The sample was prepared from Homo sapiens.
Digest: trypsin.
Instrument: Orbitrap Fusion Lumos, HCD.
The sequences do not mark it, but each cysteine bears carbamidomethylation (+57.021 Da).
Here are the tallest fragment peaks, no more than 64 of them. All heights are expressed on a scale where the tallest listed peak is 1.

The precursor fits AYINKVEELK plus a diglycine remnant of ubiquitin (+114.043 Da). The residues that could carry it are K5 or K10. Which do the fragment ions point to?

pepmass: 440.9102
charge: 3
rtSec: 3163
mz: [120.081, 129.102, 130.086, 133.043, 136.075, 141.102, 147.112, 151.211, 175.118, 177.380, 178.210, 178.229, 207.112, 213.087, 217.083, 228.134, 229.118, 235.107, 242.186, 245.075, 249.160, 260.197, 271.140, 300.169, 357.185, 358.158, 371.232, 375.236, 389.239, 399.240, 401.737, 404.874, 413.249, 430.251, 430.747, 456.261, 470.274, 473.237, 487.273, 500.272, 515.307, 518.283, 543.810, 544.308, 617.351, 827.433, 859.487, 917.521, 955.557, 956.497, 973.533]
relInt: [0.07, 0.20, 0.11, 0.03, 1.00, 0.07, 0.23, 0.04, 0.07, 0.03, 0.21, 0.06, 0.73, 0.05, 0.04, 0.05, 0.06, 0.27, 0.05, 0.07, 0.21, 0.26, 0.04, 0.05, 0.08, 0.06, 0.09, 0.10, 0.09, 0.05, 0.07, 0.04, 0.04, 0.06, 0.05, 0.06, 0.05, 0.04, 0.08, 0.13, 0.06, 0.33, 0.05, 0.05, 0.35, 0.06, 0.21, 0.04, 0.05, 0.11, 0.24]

Site assignment: K5 (AYINK(gg)VEELK). The ions y2 at 260.197, y4 at 518.283 and y5 at 617.351 fit K5 and not K10.

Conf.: high
Ion assignments: 136.075: imm(Y), 207.112: a2, 617.351: y5, 518.283: y4, 235.107: b2, 260.197: y2, 973.533: y7, 147.112: y1, 859.487: y6, 129.102: y1-H2O, 500.272: y4-H2O, 130.086: y1-NH3, 956.497: y7-NH3, 371.232: y3-H2O, 389.239: y3, 487.273: y7++, 357.185: internal NK(gg), 229.118: internal VE, 358.158: internal VEE, 430.251: y6++, 544.308: y8++ iso1, 543.810: y8++, 228.134: internal IN, 470.274: internal INK(gg), 242.186: y2-H2O, 300.169: y5-H2O++